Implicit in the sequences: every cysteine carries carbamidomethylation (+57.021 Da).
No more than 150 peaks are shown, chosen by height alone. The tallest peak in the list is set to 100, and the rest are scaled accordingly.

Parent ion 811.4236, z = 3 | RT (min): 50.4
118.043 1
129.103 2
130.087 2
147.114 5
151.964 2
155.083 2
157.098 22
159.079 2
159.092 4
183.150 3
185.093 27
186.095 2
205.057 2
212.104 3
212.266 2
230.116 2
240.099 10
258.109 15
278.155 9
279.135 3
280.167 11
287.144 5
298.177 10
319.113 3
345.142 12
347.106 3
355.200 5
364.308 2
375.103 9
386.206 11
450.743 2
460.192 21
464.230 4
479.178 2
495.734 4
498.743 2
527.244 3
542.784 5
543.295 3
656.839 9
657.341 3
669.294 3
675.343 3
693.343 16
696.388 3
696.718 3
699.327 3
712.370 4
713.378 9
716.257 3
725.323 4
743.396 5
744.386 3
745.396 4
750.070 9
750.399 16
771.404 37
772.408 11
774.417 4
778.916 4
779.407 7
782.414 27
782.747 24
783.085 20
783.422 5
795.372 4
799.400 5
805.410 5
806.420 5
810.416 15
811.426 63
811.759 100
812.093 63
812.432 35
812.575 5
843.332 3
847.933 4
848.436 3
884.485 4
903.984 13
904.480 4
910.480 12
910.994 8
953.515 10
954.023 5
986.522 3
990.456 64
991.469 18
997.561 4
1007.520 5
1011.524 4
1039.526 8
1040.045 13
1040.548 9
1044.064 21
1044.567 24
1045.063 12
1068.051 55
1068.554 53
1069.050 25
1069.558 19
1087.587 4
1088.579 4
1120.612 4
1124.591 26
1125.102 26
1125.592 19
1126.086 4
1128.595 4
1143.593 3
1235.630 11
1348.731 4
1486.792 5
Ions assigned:
| m/z | ion |
|---|---|
| 129.103 | y1-H2O |
| 130.087 | y1-NH3 |
| 147.114 | y1 |
| 157.098 | a2 |
| 159.079 | internal SA |
| 159.092 | imm W |
| 185.093 | b2 |
| 186.095 | b2 iso1 |
| 212.104 | internal SAA-H2O |
| 230.116 | internal SAA |
| 278.155 | y2 |
| 280.167 | b3-H2O |
| 298.177 | b3 |
| 355.200 | b4 |
| 464.230 | y3 |
| 527.244 | b6 |
| 542.784 | b11²⁺ |
| 543.295 | internal DIWK |
| 656.839 | b13²⁺ |
| 657.341 | b13²⁺ iso1 |
| 675.343 | y6-H2O |
| 693.343 | y6 |
| 712.370 | y19³⁺ |
| 713.378 | b14²⁺ |
| 743.396 | y12²⁺ |
| 750.070 | y20³⁺ |
| 750.399 | y20³⁺ iso1 |
| 778.916 | y13²⁺ |
| 782.414 | y21³⁺ |
| 782.747 | y21³⁺ iso1 |
| 783.085 | y21³⁺ iso2 |
| 783.422 | y21³⁺ iso3 |
| 806.420 | b15²⁺ |
| 811.426 | parent³⁺ |
| 811.759 | parent³⁺ iso1 |
| 812.093 | parent³⁺ iso2 |
| 812.432 | parent³⁺ iso3 |
| 903.984 | y15²⁺ |
| 904.480 | y15²⁺ iso1 |
| 953.515 | y16²⁺ |
| 954.023 | y16²⁺ iso1 |
| 1007.520 | y8 |
| 1039.526 | y18²⁺ |
| 1068.051 | y19²⁺ |
| 1068.554 | y19²⁺ iso1 |
| 1069.050 | y19²⁺ iso2 |
| 1069.558 | y19²⁺ iso3 |
| 1120.612 | y9 |
| 1124.591 | y20²⁺ |
| 1125.102 | y20²⁺ iso1 |
| 1143.593 | b21²⁺ |
| 1235.630 | y10 |
| 1348.731 | y11 |
Possible sequences:
* SPLGGDVLHAHLDIWKSAAWMK: 99%
Mods: none
Chemical formula: C112H170N30O29S
Share of listed intensity explained: 63%
Protein match: SAM pointed domain-containing Ets transcription factor (SPDEF, O95238)
Protein positions: 195-216

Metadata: Origin (species): Homo sapiens. The sample was digested using trypsin. Dissociation method: HCD.